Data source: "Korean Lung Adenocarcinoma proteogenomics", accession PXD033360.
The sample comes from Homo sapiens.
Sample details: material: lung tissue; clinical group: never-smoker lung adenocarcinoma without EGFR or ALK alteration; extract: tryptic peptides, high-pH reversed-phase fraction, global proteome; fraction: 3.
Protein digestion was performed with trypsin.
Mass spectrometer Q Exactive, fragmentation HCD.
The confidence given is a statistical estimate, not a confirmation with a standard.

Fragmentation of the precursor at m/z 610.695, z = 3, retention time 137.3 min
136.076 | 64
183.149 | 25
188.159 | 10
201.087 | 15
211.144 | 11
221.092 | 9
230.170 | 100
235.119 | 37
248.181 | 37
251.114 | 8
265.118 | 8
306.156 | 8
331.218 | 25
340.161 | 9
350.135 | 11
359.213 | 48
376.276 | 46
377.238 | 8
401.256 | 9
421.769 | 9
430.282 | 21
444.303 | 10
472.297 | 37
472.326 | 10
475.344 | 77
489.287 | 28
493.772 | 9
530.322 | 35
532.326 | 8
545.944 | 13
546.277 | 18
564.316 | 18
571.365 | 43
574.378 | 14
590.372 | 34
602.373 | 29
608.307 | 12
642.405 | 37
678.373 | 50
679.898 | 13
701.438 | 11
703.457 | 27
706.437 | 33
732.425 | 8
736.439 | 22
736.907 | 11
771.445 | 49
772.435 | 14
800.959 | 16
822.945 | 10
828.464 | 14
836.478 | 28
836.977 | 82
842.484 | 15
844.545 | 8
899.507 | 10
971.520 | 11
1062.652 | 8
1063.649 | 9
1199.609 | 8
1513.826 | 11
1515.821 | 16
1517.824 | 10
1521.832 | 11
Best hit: (tmt)-EIVAEAERLDVK(tmt) (0.99)
Mods: a TMT 6/10/11-plex tag on the N-terminus and a TMT 6/10/11-plex tag on K12
Elemental formula: C75[13C]8H142N18[15N]2O25
Bonds covered: 11 of 11
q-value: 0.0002
Precursor neutral mass: 1829.063 Da
Annotated peaks: internal AE (201.087) | cleaved tag (230.170) | a1 (331.218) | b1 (359.213) | y1 (376.276) | y5-NH3++ (421.769) | y5++ (430.282) | a2 (444.303) | b2 (472.297) | y2 (475.344) | y7++ (530.322) | b8++ (564.316) | b3 (571.365) | y3 (590.372) | b4 (642.405) | b10++ (678.373) | y10++ (679.898) | y4 (703.457) | y11++ (736.439) | b5 (771.445) | b6 (842.484) | b7 (971.520)